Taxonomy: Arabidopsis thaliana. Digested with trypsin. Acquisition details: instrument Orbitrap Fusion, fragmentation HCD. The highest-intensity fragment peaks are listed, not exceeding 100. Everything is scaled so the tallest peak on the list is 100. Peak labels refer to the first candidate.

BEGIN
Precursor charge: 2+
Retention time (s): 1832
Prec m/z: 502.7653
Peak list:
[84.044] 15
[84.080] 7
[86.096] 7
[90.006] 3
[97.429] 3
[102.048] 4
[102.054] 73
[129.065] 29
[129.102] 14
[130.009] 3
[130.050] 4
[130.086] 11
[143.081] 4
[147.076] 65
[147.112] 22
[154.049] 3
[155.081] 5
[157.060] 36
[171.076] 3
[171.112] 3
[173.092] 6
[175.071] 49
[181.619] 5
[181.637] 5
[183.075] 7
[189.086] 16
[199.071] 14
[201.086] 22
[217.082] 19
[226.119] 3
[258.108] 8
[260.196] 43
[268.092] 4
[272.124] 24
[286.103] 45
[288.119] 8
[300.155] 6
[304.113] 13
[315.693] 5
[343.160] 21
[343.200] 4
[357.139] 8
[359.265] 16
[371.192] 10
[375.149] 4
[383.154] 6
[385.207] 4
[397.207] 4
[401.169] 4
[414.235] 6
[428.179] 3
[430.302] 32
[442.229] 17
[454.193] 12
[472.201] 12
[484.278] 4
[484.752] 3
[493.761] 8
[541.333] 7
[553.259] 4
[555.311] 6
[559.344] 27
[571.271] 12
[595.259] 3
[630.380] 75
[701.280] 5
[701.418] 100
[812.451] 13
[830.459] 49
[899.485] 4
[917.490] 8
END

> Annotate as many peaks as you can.
147.112 is y1, 260.196 is y2, 359.265 is y3, 430.302 is y4, 559.344 is y5, 630.380 is y6, 315.693 is y6^2+, 701.418 is y7, 830.459 is y8, 917.490 is y9, 175.071 is b2, 304.113 is b3, 375.149 is b4, 129.102 is y1-H2O, 130.086 is y1-NH3, 541.333 is y5-H2O, 812.451 is y8-H2O, 899.485 is y9-H2O, 157.060 is b2-H2O, 286.103 is b3-H2O, 357.139 is b4-H2O, 428.179 is b5-H2O, 147.076 is a2, 493.761 is prec-H2O^2+, 143.081 is internal-AA, 171.112 is internal-AV, 173.092 is internal-EA-CO, 183.075 is internal-EA-H2O, 189.086 is internal-SE-CO, 199.071 is internal-SE-H2O, 201.086 is internal-EA, 217.082 is internal-SE, 272.124 is internal-EAA, 288.119 is internal-SEA, 300.155 is internal-EAV, 343.160 is internal-AAEA, 371.192 is internal-AEAV, 401.169 is internal-EAAE, 84.044 is E-H2O immonium, 84.080 is K-NH3 immonium, 86.096 is L/I immonium, 102.054 is E immonium

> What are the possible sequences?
{"SSEAAEAVLK": "99%"}

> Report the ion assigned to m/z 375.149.
Ion b4 is the peak at m/z 375.149: the first 4 residues (SSEA), charge 1+.